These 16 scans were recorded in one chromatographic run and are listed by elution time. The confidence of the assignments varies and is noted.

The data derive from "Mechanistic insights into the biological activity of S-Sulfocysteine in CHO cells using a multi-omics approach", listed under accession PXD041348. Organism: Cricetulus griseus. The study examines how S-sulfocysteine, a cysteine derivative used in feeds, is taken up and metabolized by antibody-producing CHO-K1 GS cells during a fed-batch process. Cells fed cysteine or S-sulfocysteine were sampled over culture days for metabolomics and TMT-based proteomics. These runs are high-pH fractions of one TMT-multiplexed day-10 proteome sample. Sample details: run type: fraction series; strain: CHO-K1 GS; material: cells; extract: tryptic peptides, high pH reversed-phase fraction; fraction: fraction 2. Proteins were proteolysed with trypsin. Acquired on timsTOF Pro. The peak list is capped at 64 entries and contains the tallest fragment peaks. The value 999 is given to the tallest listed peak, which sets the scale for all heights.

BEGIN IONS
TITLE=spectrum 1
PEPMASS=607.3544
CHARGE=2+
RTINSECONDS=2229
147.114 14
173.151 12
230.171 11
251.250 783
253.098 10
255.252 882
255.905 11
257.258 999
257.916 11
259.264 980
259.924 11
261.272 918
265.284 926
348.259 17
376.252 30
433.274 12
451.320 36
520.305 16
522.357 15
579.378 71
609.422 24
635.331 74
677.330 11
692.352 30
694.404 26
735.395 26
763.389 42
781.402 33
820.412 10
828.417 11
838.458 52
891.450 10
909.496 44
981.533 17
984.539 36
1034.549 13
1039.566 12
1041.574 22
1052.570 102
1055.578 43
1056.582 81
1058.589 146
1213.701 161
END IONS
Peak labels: 451.32 [y1 +K[+304.2071]], 522.36 [y2 +A], 579.38 [y3 +G], 694.40 [y4 +D], 838.46 [y6 +GS], 376.25 [b1 +[+304.2071]-A], 433.27 [b2 +G], 520.31 [b3 +S], 635.33 [b4 +D], 692.35 [b5 +G], 763.39 [b6 +A], 348.26 [a1], 735.40 [a6], 1213.70 [precursor]
Proposed peptide: [+304.2071]-AGSDGAK[+304.2071]
Estimated confidence: very likely, 90%
Runners-up: none close
Calculated mass: 1212.6959 Da
Stretches of unproven order: none

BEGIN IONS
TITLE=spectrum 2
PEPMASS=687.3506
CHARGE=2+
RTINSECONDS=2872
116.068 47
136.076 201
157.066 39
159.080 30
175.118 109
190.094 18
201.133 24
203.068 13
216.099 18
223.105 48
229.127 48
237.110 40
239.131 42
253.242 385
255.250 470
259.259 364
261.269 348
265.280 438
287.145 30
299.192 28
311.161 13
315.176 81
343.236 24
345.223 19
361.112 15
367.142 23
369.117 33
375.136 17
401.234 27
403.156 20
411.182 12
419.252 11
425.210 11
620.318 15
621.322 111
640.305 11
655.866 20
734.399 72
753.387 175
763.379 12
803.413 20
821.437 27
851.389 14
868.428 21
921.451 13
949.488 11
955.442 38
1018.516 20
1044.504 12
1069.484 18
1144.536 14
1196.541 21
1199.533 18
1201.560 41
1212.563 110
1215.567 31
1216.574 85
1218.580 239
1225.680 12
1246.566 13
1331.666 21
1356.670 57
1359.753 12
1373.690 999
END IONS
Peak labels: 175.12 [y1 +R], 425.21 [y3 +SY], 640.31 [y5 +SQ], 753.39 [y6 +I], 868.43 [y7 +D], 955.44 [y8 +S], 419.25 [b1 +[+304.2071]-N], 621.32 [b3 +SD], 734.40 [b4 +I], 821.44 [b5 +S], 949.49 [b6 +Q], 851.39 [y7-NH3], 803.41 [b5-H2O], 1018.52 [b7-H2O], 1373.69 [precursor], 136.08 [immonium Y]
Proposed peptide: [+304.2071]-NSDISQSYR
Estimated confidence: near certain, 99%
Runners-up: none close
Calculated mass: 1372.6907 Da
Stretches of unproven order: S7-Y8

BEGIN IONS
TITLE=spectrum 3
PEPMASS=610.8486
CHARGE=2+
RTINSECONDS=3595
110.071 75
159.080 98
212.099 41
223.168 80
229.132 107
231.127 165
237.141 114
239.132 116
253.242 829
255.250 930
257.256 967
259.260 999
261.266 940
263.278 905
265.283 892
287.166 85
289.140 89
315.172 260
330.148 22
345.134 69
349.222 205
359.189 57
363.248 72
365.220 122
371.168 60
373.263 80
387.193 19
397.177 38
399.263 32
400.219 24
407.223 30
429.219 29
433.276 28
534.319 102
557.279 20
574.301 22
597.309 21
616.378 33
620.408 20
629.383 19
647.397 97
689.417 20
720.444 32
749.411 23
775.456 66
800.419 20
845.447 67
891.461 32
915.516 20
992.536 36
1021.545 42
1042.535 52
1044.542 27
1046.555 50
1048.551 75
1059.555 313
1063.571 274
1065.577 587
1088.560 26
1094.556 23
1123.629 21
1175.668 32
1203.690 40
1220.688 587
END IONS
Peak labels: 574.30 [y5], 845.45 [y8 +GTL], 433.28 [b2 +[+304.2071]-AG], 534.32 [b3 +T], 647.40 [b4 +L], 775.46 [b5 +Q], 629.38 [b4-H2O], 1220.69 [precursor]
Proposed peptide: [+304.2071]-AGTLQVGDR
Estimated confidence: very likely, 90%
Runners-up: none close
Calculated mass: 1219.6845 Da
Stretches of unproven order: V6-R9

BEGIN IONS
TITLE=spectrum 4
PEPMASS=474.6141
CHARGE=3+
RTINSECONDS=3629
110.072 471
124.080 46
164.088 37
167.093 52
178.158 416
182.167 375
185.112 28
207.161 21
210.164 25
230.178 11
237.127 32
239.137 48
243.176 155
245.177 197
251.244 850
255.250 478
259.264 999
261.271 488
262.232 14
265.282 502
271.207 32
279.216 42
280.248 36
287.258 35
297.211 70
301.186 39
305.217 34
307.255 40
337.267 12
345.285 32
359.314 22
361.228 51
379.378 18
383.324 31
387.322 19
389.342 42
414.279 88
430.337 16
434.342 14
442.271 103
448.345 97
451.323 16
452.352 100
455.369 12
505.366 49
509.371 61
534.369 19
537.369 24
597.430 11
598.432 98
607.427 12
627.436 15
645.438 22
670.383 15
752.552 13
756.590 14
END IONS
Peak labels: 451.32 [y1 +K[+304.2071]], 442.27 [b1 +[+304.2071]-H], 670.38 [b3 +LD], 414.28 [a1], 110.07 [immonium H], 305.22 [tag ion]
Proposed peptide: [+304.2071]-HLDDVSK[+304.2071]
Estimated confidence: likely, 80%
Runners-up: none of these, long shot, 20%

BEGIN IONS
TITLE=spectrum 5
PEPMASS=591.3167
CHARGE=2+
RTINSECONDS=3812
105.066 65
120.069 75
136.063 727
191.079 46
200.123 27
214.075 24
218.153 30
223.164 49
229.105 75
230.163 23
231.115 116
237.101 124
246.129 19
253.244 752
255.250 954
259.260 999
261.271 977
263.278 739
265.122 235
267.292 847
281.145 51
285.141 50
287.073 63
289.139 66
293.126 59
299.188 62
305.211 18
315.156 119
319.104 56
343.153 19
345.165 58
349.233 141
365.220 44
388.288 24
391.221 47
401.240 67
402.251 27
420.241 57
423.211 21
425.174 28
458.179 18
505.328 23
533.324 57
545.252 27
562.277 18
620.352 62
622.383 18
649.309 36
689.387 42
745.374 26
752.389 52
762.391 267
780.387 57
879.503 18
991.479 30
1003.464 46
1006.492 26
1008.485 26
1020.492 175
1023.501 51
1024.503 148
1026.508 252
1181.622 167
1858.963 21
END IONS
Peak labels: 402.25 [y3 +LNR], 562.28 [y4 +C[+57.0215]], 649.31 [y5 +S], 762.39 [y6 +I], 420.24 [b1 +[+304.2071]-D], 533.32 [b2 +I], 620.35 [b3 +S], 780.39 [b4 +C[+57.0215]], 545.25 [y4-NH3], 745.37 [y6-NH3], 505.33 [a2], 752.39 [a4], 1181.62 [precursor]
Proposed peptide: [+304.2071]-DISC[+57.0215]LNR
Estimated confidence: very likely, 90%
Runners-up: none close
Calculated mass: 1180.6195 Da
Stretches of unproven order: L5-R7

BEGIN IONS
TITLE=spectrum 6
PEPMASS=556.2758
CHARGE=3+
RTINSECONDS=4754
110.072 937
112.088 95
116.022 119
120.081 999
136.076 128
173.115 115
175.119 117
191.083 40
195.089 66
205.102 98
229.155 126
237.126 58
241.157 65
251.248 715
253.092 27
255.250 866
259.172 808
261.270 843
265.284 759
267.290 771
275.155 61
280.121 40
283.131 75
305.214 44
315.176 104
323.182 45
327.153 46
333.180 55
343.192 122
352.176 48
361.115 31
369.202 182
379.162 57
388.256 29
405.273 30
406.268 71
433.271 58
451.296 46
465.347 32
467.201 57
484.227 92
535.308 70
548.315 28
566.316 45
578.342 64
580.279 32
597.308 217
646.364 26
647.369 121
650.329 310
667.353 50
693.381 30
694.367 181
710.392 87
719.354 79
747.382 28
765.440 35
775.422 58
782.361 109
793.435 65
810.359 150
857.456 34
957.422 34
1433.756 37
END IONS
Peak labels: 175.12 [y1 +R], 369.20 [y3 +HG], 484.23 [y4 +D], 597.31 [y5 +L], 710.39 [y6 +I], 857.46 [y7 +F], 406.27 [b1 +[+304.2071]-T], 535.31 [b2 +E], 650.33 [b3 +D], 810.36 [b4 +C[+57.0215]], 957.42 [b5 +F], 352.18 [y3-NH3], 467.20 [y4-NH3], 580.28 [y5-NH3], 693.38 [y6-NH3], 782.36 [a4], 110.07 [immonium H], 112.09 [immonium R-NH3], 120.08 [immonium F], 305.21 [tag ion]
Proposed peptide: [+304.2071]-TEDC[+57.0215]FILDHGR
Estimated confidence: near certain, 99%
Runners-up: none close
Calculated mass: 1665.8105 Da
Stretches of unproven order: H9-G10

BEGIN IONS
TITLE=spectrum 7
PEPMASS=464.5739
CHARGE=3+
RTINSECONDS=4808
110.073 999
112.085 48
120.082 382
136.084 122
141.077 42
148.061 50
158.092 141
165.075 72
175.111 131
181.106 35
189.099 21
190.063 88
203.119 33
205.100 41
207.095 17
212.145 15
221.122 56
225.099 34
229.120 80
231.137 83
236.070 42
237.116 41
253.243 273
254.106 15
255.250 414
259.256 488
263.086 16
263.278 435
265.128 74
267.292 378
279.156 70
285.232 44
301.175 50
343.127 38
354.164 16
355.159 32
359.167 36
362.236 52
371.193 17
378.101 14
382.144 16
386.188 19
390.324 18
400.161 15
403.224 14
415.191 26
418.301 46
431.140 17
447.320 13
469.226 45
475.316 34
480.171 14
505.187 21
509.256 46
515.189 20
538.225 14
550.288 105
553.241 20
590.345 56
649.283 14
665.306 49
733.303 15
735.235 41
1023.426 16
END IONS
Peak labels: 550.29 [y4], 665.31 [y5 +D], 362.24 [b1 +[+304.2071]-G], 475.32 [b2 +L], 590.35 [b3 +D], 158.09 [y1-NH3], 386.19 [y3-NH3], 447.32 [a2], 400.16 [int(HDF)], 515.19 [int(DHDF)], 110.07 [immonium H], 112.09 [immonium R-NH3], 120.08 [immonium F]
Proposed peptide: [+304.2071]-GLDHDFMPR
Estimated confidence: very likely, 95%
Runners-up: none close
Calculated mass: 1390.6988 Da
Stretches of unproven order: F6-R9

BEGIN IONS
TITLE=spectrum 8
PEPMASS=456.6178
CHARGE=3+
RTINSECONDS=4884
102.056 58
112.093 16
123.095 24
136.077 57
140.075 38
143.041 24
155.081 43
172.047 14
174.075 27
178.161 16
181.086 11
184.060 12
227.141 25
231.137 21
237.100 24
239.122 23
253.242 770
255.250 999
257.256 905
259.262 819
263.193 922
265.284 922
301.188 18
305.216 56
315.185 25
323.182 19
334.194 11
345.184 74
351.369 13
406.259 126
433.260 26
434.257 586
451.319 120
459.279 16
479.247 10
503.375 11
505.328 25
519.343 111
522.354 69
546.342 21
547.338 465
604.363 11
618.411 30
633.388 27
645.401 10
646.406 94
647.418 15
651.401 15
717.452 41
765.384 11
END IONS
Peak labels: 451.32 [y1 +K[+304.2071]], 522.35 [y2 +A], 651.40 [y3 +E], 434.26 [b1 +[+304.2071]-E], 547.34 [b2 +L], 646.41 [b3 +V], 717.45 [b4 +A], 505.33 [y2-NH3], 633.39 [y3-H2O], 459.28 [y6-NH3^2], 406.26 [a1], 519.34 [a2], 618.41 [a3], 102.06 [immonium E], 305.22 [tag ion]
Proposed peptide: [+304.2071]-ELVAEAK[+304.2071]
Estimated confidence: near certain, 98%
Runners-up: none close
Calculated mass: 1366.8317 Da
Stretches of unproven order: none

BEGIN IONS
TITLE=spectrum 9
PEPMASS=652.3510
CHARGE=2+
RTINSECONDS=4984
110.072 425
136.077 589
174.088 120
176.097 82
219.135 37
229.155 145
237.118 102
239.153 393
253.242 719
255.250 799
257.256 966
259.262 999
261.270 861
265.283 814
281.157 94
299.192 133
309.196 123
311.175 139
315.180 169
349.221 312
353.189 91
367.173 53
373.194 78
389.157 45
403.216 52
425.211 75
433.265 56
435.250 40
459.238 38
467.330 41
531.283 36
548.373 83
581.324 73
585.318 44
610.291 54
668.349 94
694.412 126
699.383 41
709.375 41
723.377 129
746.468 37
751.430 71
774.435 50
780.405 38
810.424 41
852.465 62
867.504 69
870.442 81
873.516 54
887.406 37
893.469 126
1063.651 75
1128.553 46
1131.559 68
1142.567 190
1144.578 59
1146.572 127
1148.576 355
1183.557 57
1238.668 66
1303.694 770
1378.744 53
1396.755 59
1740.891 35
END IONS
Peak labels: 610.29 [y5], 723.38 [y6 +L], 870.44 [y7 +F], 581.32 [b2 +[+304.2071]-EF], 694.41 [b3 +L], 751.43 [b4 +G], 852.47 [b5 +T], 353.19 [y6-H2O^2], 1303.69 [precursor], 136.08 [immonium Y]
Proposed peptide: [+304.2071]-EFLGTYNR
Estimated confidence: very likely, 90%
Runners-up: none close
Calculated mass: 1302.6893 Da
Source protein: Mitochondrial import inner membrane translocase subunit (Timm9, G3IMX4)
Stretches of unproven order: Y6-R8

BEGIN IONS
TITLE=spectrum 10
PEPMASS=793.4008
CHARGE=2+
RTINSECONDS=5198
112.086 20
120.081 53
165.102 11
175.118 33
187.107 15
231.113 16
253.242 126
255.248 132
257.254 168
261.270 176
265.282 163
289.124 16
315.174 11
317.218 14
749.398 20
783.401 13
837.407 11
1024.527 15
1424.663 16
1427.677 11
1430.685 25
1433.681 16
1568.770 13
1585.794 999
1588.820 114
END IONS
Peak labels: 175.12 [y1 +R], 837.41 [y6], 749.40 [b4], 1024.53 [b6 +FQ], 1585.79 [precursor], 112.09 [immonium R-NH3], 120.08 [immonium F]
Proposed peptide: [+304.2071]-SVEEFQC[+57.0215]LNR
Estimated confidence: very likely, 90%
Runners-up: none close
Calculated mass: 1584.7891 Da
Stretches of unproven order: S1-E4, F5-Q6, C7-N9

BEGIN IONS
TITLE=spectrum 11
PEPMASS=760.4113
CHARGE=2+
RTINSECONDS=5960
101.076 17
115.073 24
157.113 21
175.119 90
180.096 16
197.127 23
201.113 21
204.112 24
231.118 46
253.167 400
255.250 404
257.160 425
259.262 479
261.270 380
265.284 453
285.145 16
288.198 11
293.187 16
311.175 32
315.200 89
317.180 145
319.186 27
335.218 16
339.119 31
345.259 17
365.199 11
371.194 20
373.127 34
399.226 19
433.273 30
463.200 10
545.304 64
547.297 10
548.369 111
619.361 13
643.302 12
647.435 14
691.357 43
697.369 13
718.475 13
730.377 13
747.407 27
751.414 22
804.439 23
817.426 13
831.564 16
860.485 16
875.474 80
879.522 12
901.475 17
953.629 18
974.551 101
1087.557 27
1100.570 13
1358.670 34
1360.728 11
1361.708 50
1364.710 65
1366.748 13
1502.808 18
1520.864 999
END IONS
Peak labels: 175.12 [y1 +R], 288.20 [y2 +L], 545.30 [y4 +QE], 901.48 [y7 +QLD], 1087.56 [y8 +W], 433.27 [b1 +[+304.2071]-Q], 619.36 [b2 +W], 747.41 [b3 +Q], 860.49 [b4 +L], 643.30 [y5-NH3], 730.38 [b3-NH3], 751.41 [precursor-H2O^2]
Proposed peptide: [+304.2071]-QWQLDQELR
Estimated confidence: very likely, 90%
Runners-up: none close
Calculated mass: 1518.8115 Da
Stretches of unproven order: Q6-E7

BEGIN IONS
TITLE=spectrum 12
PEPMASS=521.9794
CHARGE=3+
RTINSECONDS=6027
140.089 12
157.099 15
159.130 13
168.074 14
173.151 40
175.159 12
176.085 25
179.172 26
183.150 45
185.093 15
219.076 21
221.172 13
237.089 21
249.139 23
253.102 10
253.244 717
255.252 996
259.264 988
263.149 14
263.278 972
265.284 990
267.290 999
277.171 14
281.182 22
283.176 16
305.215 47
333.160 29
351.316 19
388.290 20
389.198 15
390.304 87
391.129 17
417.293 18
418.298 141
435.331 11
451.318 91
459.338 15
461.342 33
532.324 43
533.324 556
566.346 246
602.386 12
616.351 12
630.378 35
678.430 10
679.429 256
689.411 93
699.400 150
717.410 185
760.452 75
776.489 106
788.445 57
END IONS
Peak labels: 451.32 [y1 +K[+304.2071]], 566.35 [y2 +D], 679.43 [y3 +L], 776.49 [y4 +P], 418.30 [b1 +[+304.2071]-I], 533.32 [b2 +D], 630.38 [b3 +P], 717.41 [b4 +S], 788.45 [b5 +A], 699.40 [b4-H2O], 390.30 [a1], 602.39 [a3], 689.41 [a4], 760.45 [a5], 305.22 [tag ion]
Proposed peptide: [+304.2071]-IDPSAPLDK[+304.2071]
Estimated confidence: near certain, 99%
Runners-up: none close
Calculated mass: 1562.9165 Da
Stretches of unproven order: none

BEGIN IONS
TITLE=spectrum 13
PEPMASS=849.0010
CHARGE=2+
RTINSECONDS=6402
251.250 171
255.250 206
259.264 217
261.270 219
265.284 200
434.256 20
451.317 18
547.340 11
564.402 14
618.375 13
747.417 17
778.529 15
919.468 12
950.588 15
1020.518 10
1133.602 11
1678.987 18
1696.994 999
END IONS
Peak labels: 451.32 [y1 +K[+304.2071]], 564.40 [y2 +L], 778.53 [y4 +TI], 950.59 [y6 +GD], 434.26 [b1 +[+304.2071]-E], 547.34 [b2 +L], 618.38 [b3 +A], 747.42 [b4 +E], 919.47 [b6 +GD], 1020.52 [b7 +T], 1133.60 [b8 +I], 1696.99 [precursor]
Proposed peptide: [+304.2071]-ELAEGDTILK[+304.2071]
Estimated confidence: very likely, 90%
Runners-up: none close
Calculated mass: 1695.9904 Da
Source protein: ATP synthase F(0) complex subunit e, mitochondrial (Atp5me, G3HED9)
Stretches of unproven order: G5-D6

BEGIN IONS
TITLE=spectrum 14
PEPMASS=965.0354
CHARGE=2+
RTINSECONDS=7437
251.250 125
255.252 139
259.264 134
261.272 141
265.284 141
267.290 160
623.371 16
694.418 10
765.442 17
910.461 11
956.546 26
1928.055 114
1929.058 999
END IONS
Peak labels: 623.37 [y3 +GDK[+304.2071]], 694.42 [y4 +A], 765.44 [y5 +A], 1929.06 [precursor]
Proposed peptide: [+304.2071]-EAFQEALAAAGDK[+304.2071]
Estimated confidence: very likely, 90%
Runners-up: none close
Calculated mass: 1928.0500 Da
Stretches of unproven order: E1-A8, G11-K13

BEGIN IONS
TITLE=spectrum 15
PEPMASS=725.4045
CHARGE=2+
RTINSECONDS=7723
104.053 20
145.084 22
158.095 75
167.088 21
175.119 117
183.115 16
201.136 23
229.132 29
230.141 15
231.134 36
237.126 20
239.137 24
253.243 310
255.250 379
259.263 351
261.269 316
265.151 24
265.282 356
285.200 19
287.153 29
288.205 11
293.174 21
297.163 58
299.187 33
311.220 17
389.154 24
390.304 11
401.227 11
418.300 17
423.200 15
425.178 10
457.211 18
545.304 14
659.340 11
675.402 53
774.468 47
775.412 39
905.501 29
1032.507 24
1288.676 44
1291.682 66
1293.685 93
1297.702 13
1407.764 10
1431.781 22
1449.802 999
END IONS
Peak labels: 175.12 [y1 +R], 288.21 [y2 +L], 545.30 [y4 +QE], 775.41 [y6 +VM], 1032.51 [y8 +QE], 418.30 [b1 +[+304.2071]-L], 675.40 [b3 +QE], 774.47 [b4 +V], 905.50 [b5 +M], 158.10 [y1-NH3], 390.30 [a1], 1449.80 [precursor], 104.05 [immonium M]
Proposed peptide: [+304.2071]-LQEVMQELR
Estimated confidence: very likely, 90%
Runners-up: none close
Calculated mass: 1448.7982 Da
Source protein: Coronin (Coro1b, G3I3Z5)
Stretches of unproven order: Q2-E3, Q6-E7

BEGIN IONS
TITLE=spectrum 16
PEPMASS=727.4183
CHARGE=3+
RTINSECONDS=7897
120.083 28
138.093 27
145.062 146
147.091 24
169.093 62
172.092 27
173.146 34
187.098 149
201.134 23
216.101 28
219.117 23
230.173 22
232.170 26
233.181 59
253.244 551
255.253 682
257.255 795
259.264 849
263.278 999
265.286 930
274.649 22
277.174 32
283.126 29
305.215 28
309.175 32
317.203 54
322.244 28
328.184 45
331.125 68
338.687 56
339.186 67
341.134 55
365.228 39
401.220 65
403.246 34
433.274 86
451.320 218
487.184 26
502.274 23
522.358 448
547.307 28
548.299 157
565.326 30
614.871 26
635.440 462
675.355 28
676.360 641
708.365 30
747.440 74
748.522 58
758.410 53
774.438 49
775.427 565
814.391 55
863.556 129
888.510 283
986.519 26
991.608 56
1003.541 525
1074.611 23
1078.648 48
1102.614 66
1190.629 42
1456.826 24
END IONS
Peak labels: 451.32 [y1 +K[+304.2071]], 522.36 [y2 +A], 635.44 [y3 +L], 748.52 [y4 +I], 863.56 [y5 +D], 991.61 [y7 +GA], 1078.65 [y8 +S], 433.27 [b1 +[+304.2071]-Q], 548.30 [b2 +D], 676.36 [b3 +Q], 775.43 [b4 +V], 888.51 [b5 +L], 1003.54 [b6 +D], 1102.61 [b7 +V], 758.41 [b4-NH3], 986.52 [b6-NH3], 1074.61 [a7], 331.13 [int(SGAD)], 305.22 [tag ion]
Proposed peptide: [+304.2071]-QDQVLDVSGADILAK[+304.2071]
Estimated confidence: near certain, 99%
Runners-up: none close
Calculated mass: 2179.2345 Da
Stretches of unproven order: G9-A10